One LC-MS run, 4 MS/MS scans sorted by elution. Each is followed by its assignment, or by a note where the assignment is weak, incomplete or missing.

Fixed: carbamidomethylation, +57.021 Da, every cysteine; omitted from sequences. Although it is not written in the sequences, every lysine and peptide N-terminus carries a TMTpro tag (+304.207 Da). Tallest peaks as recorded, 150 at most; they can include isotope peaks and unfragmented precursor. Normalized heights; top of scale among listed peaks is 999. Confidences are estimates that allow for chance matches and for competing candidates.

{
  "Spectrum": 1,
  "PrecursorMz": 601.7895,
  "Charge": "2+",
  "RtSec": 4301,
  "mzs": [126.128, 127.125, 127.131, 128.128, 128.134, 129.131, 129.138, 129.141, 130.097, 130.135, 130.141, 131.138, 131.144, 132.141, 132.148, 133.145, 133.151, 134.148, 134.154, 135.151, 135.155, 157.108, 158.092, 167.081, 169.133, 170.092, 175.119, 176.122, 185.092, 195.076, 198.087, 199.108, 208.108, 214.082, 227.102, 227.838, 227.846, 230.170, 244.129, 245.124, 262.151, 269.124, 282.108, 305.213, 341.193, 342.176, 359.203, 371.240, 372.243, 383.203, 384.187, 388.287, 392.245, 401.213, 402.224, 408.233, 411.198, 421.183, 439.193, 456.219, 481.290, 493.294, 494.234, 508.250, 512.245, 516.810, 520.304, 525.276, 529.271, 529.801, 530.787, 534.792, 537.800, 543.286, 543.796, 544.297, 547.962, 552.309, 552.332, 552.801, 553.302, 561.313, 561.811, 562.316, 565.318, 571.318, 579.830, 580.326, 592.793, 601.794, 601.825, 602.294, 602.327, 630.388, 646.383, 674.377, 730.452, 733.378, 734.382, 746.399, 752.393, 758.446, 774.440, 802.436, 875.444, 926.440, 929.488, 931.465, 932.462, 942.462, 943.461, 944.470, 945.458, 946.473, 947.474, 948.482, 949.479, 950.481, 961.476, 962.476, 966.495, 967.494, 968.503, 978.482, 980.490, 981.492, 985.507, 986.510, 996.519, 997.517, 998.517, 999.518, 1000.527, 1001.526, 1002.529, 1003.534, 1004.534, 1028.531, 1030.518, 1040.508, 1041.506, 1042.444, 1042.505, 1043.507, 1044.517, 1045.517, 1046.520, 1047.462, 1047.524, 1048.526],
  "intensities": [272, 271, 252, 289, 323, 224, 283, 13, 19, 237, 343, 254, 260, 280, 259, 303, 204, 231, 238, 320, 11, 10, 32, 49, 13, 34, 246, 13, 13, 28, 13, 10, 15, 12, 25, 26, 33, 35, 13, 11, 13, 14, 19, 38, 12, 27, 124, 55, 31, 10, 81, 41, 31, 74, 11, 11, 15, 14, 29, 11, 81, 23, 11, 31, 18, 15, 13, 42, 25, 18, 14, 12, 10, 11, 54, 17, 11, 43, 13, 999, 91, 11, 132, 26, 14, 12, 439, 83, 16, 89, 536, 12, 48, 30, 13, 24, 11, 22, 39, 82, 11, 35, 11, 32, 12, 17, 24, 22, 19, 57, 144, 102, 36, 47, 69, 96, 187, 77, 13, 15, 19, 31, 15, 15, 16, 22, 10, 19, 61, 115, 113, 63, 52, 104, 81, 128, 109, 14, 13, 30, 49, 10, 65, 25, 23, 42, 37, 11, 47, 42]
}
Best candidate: STS(ph)PSPSR
Est. probability: 0.75
Other candidates: STSPS(ph)PSR (0.20)
Peak identities (top candidate): 175.119 y(1), 262.151 y(2), 359.203 y(3), 543.286 y(5), 392.245 b(1), 493.294 b(2), 157.108 y(1)-18, 158.092 y(1)-17, 245.124 y(2)-17, 341.193 y(3)-18, 342.176 y(3)-17, 525.276 y(5)-18, 746.399 b(5)-98, 552.801 precursor-98^2, 305.213 tag ion, 126.128 reporter ion, 127.125 reporter ion, 127.131 reporter ion, 128.128 reporter ion, 128.134 reporter ion, 129.131 reporter ion, 129.138 reporter ion, 129.141 reporter ion, 130.135 reporter ion, 130.141 reporter ion, 131.138 reporter ion, 131.144 reporter ion, 132.141 reporter ion, 132.148 reporter ion, 133.145 reporter ion, 133.151 reporter ion, 134.148 reporter ion, 134.154 reporter ion, 135.151 reporter ion, 135.155 reporter ion, 176.122 y(1)+i, 553.302 precursor-98^2+i

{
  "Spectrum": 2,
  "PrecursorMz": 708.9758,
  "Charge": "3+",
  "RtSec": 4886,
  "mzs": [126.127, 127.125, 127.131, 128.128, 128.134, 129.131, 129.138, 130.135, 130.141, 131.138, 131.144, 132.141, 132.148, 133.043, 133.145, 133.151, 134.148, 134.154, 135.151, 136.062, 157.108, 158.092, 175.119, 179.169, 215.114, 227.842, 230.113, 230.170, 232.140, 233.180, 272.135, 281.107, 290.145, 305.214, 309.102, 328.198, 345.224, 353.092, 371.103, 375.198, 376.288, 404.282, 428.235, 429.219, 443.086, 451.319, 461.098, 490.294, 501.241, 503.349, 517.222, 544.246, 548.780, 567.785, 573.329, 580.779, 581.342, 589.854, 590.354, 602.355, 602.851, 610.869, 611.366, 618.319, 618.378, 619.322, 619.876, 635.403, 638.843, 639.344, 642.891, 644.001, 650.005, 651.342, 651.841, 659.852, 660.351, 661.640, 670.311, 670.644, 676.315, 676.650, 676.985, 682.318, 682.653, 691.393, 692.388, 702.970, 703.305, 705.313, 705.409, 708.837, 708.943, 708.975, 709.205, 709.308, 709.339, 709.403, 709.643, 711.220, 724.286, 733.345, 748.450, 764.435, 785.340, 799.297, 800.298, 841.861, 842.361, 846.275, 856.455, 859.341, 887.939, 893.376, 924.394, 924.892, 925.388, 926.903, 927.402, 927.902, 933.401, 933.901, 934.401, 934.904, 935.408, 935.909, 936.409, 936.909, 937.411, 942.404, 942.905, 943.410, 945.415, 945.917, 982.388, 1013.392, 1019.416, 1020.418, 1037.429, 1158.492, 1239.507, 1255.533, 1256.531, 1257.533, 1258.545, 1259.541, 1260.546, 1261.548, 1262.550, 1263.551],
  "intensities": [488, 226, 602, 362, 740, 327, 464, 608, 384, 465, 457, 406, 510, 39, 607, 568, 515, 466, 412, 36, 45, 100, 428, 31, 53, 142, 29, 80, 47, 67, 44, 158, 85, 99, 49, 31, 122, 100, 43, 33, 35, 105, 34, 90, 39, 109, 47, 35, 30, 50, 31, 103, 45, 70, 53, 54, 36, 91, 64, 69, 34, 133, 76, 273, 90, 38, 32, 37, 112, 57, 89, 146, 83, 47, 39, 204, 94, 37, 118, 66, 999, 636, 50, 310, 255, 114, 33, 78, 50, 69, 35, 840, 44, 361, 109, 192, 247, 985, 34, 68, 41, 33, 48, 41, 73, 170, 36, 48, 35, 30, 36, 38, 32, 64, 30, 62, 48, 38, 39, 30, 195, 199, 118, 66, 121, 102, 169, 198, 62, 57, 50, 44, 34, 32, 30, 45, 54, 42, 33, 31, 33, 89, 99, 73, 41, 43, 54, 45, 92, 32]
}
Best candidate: GQT(ph)TCRGSCDSGELGR
Est. probability: 0.80
Other candidates: GQTT(ph)CRGSCDSGELGR (0.10); GQTTCRGS(ph)CDSGELGR (0.10)
Protein match: Iron-responsive element-binding protein 2 (IREB2, P48200)
Organism: Homo sapiens
Peak identities (top candidate): 175.119 y(1), 232.140 y(2), 345.224 y(3), 618.319 y(6), 733.345 y(7), 893.376 y(8), 1037.429 y(10), 490.294 b(2), 157.108 y(1)-18, 158.092 y(1)-17, 215.114 y(2)-17, 328.198 y(3)-17, 1019.416 y(10)-18, 573.329 b(3)-98, 567.785 b(8)-98^2, 705.313 b(10)-98^2, 841.861 b(13)-98^2, 676.315 precursor-98^3, 702.970 precursor-18^3, 708.975 precursor^3, 133.043 immonium C(cam), 305.214 tag ion, 126.127 reporter ion, 127.125 reporter ion, 127.131 reporter ion, 128.128 reporter ion, 128.134 reporter ion, 129.131 reporter ion, 129.138 reporter ion, 130.135 reporter ion, 130.141 reporter ion, 131.138 reporter ion, 131.144 reporter ion, 132.141 reporter ion, 132.148 reporter ion, 133.145 reporter ion, 133.151 reporter ion, 134.148 reporter ion, 134.154 reporter ion, 135.151 reporter ion, 619.322 y(6)+i, 676.650 precursor-98^3+i, 676.985 precursor-98^3+2i, 703.305 precursor-18^3+i, 709.308 precursor^3+i, 709.643 precursor^3+2i, 842.361 b(13)-98^2+i, 1020.418 y(10)-18+i

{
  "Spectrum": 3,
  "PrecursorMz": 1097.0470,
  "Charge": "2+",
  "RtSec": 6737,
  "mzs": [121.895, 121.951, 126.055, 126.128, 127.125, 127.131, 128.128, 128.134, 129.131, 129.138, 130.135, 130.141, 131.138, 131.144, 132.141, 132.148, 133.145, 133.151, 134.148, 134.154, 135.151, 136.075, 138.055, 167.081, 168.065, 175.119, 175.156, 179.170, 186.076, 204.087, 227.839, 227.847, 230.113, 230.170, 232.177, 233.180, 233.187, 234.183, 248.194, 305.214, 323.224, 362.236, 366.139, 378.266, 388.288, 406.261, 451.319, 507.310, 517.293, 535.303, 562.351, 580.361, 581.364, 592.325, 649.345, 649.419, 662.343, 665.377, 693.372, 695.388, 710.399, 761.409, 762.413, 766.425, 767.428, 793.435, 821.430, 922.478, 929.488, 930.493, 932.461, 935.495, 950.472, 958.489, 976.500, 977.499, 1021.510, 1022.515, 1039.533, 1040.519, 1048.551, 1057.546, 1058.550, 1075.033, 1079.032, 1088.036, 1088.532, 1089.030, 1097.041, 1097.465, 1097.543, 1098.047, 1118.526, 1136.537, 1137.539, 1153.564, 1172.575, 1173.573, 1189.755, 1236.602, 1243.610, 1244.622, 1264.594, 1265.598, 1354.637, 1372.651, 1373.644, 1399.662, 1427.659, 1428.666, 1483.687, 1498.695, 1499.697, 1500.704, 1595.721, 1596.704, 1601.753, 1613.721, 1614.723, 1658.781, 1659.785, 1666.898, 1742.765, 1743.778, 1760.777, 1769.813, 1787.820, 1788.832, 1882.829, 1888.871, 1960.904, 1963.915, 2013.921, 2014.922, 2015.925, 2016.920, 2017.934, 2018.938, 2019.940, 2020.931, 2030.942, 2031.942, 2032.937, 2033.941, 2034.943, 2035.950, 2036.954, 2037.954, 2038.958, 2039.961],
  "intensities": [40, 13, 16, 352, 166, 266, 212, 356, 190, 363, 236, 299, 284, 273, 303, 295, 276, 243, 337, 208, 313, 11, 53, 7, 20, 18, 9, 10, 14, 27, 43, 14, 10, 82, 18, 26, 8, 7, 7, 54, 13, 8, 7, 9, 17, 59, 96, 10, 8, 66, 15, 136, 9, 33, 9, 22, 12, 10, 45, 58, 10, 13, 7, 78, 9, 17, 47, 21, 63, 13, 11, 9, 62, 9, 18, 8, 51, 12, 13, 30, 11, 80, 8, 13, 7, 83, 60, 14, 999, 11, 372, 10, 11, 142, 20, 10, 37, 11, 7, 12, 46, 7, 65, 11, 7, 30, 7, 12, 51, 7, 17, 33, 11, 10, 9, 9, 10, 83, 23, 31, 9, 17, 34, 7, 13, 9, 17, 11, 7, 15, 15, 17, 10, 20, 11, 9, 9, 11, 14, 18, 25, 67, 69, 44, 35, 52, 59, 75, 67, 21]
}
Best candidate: TEGTQEADQYADEK
Est. probability: 0.99
Other candidates: none in contention
Calculated monoisotopic mass: 2192.0730 Da
Intensity explained: 86%
Bonds covered: 13 of 13
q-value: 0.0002
Protein match: A-kinase anchor protein 12 (AKAP12, Q02952)
Organism: Homo sapiens
Peak identities: 451.319 y(1), 580.361 y(2), 695.388 y(3), 766.425 y(4), 929.488 y(5), 1057.546 y(6), 1172.575 y(7), 1243.610 y(8), 1372.651 y(9), 1601.753 y(11), 1658.781 y(12), 1787.820 y(13), 406.261 b(1), 535.303 b(2), 592.325 b(3), 693.372 b(4), 821.430 b(5), 950.472 b(6), 1021.510 b(7), 1136.537 b(8), 1264.594 b(9), 1427.659 b(10), 1498.695 b(11), 1613.721 b(12), 1742.765 b(13), 562.351 y(2)-18, 1039.533 y(6)-18, 1040.519 y(6)-17, 1354.637 y(9)-18, 1483.687 y(10)-17, 1769.813 y(13)-18, 517.293 b(2)-18, 932.461 b(6)-18, 1118.526 b(8)-18, 1595.721 b(12)-18, 1596.704 b(12)-17, 378.266 a(1), 507.310 a(2), 665.377 a(4), 793.435 a(5), 922.478 a(6), 1236.602 a(9), 1399.662 a(10), 1088.036 precursor-18^2, 1097.041 precursor^2, 230.113 int(TQ), 136.075 immonium Y, 305.214 tag ion, 126.128 reporter ion, 127.125 reporter ion, 127.131 reporter ion, 128.128 reporter ion, 128.134 reporter ion, 129.131 reporter ion, 129.138 reporter ion, 130.135 reporter ion, 130.141 reporter ion, 131.138 reporter ion, 131.144 reporter ion, 132.141 reporter ion, 132.148 reporter ion, 133.145 reporter ion, 133.151 reporter ion, 134.148 reporter ion, 134.154 reporter ion, 135.151 reporter ion, 581.364 y(2)+i, 767.428 y(4)+i, 930.493 y(5)+i, 1022.515 b(7)+i, 1058.550 y(6)+i, 1088.532 precursor-18^2+i, 1089.030 precursor-18^2+2i, 1097.543 precursor^2+i, 1098.047 precursor^2+2i, 1137.539 b(8)+i, 1173.573 y(7)+i, 1244.622 y(8)+i, 1265.598 b(9)+i, 1373.644 y(9)+i, 1428.666 b(10)+i, 1499.697 b(11)+i, 1500.704 b(11)+2i, 1614.723 b(12)+i, 1659.785 y(12)+i, 1743.778 b(13)+i, 1788.832 y(13)+i

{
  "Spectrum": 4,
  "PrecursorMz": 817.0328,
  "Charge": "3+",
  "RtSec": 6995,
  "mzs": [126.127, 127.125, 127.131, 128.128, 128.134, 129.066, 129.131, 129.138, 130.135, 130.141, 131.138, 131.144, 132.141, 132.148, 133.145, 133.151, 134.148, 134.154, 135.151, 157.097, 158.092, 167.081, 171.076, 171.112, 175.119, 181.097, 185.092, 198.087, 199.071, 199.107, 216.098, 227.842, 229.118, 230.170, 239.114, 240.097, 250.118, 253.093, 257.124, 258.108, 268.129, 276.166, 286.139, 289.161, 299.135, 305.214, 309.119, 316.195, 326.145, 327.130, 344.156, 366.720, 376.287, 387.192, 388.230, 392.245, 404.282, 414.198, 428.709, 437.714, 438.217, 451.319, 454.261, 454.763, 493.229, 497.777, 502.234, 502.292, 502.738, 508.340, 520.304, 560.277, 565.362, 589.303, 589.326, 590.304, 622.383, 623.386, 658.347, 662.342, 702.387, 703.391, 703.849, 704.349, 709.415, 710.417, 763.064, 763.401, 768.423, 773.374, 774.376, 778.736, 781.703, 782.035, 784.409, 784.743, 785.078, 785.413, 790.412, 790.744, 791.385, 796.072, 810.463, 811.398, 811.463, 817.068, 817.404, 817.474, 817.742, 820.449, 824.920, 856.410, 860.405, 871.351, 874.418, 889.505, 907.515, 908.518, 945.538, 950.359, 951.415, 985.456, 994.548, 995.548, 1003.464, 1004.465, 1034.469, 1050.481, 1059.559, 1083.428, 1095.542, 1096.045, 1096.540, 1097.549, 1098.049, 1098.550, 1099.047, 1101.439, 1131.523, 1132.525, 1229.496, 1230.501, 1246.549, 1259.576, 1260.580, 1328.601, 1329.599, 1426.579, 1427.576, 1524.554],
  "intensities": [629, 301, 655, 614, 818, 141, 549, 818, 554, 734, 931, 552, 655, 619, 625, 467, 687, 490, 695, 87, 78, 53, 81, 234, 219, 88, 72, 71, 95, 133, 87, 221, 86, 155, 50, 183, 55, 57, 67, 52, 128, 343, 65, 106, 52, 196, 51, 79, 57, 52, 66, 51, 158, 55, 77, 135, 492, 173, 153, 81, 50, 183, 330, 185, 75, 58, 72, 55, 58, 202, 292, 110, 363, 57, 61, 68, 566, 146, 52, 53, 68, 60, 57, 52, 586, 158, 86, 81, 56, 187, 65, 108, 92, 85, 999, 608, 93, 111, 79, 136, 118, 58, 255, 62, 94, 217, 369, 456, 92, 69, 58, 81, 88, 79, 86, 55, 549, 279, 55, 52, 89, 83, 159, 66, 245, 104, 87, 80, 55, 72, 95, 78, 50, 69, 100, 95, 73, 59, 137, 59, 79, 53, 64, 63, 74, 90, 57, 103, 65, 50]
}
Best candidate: SQS(ph)SDT(ph)EQQSPTSGGGK
Est. probability: 0.55
Other candidates: SQSS(ph)DT(ph)EQQSPTSGGGK (0.30); SQS(ph)S(ph)DTEQQSPTSGGGK (0.10)
Protein match: Eukaryotic translation initiation factor 4B (EIF4B, P23588)
Organism: Homo sapiens
Peak identities (top candidate): 451.319 y(1), 508.340 y(2), 565.362 y(3), 622.383 y(4), 709.415 y(5), 810.463 y(6), 907.515 y(7), 454.261 y(7)^2, 994.548 y(8), 497.777 y(8)^2, 392.245 b(1), 520.304 b(2), 889.505 y(7)-18, 502.292 b(2)-18, 589.326 b(3)-98, 791.385 b(5)-98, 871.351 b(5)-18, 1101.439 b(7)-98, 1229.496 b(8)-98, 1524.554 b(10)-18, 268.129 int(SPT-18), 286.139 int(SPT), 326.145 int(QQS-18), 344.156 int(QQS), 414.198 int(QSPT), 305.214 tag ion, 126.127 reporter ion, 127.125 reporter ion, 127.131 reporter ion, 128.128 reporter ion, 128.134 reporter ion, 129.131 reporter ion, 129.138 reporter ion, 130.135 reporter ion, 130.141 reporter ion, 131.138 reporter ion, 131.144 reporter ion, 132.141 reporter ion, 132.148 reporter ion, 133.145 reporter ion, 133.151 reporter ion, 134.148 reporter ion, 134.154 reporter ion, 135.151 reporter ion, 454.763 y(7)^2+i, 623.386 y(4)+i, 710.417 y(5)+i, 811.463 y(6)+i, 908.518 y(7)+i, 995.548 y(8)+i, 1230.501 b(8)-98+i

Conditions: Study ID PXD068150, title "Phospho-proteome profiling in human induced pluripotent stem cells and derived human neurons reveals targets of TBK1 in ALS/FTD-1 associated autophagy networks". Derived from Homo sapiens. Recorded for this sample: method: TMTpro 18-plex, Orbitrap HCD MS2. Digestion: trypsin. Method used for fragmentation: HCD.